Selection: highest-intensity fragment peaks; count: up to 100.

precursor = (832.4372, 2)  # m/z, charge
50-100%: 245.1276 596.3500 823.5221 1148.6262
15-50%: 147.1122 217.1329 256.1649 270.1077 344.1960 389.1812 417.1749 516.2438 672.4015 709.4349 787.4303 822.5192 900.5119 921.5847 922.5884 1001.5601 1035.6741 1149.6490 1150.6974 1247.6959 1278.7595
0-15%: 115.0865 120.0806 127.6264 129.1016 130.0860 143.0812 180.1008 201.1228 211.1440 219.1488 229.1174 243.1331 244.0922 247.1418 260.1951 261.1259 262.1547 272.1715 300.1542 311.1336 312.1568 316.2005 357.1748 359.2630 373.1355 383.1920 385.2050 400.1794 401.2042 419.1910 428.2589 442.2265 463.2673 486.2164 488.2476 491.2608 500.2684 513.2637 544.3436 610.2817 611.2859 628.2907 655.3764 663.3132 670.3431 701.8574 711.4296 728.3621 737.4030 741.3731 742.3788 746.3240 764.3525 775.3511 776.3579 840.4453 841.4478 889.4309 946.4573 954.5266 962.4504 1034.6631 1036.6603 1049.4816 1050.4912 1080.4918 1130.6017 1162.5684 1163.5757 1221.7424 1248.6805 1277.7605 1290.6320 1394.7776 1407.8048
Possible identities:
1. GDPFVFTLDQGQVIK - 0.99
Formula: C77H118N18O23 | Monoisotopic mass: 1662.8617 Da | Error: -1.1 ppm | Share of listed intensity explained: 36% | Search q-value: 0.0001 | Measured neutral mass: 1662.860 Da | Residues whose order the peaks leave open: G1-P3, G11-Q12
Peak identities: 147.1122: y1, 260.1951: y2, 359.2630: y3, 544.3436: y5, 672.4015: y6, 787.4303: y7, 900.5119: y8, 1001.5601: y9, 1148.6262: y10, 1247.6959: y11, 270.1077: b3, 417.1749: b4, 516.2438: b5, 663.3132: b6, 764.3525: b7, 129.1016: y1-18, 130.0860: y1-17, 655.3764: y6-17, 737.4030: y13-18^2, 389.1812: a4, 488.2476: a5, 344.1960: int(PFV), 357.1748: int(LDQ), 491.2608: int(PFVF), 120.0806: imm(F)

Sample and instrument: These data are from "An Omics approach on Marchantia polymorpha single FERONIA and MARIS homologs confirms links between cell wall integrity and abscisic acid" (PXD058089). Sample species: Marchantia polymorpha. Recorded for this sample: run type: fraction series; material: thallus with rhizoids; pooled conditions: Tak-1, Tak-2, Mpfer-1, Mpmri-1; extract: strong cation exchange fractionation; fraction: SCX fraction 5. The digestion used trypsin. MS2 spectra: HCD, acquired on Q Exactive Plus.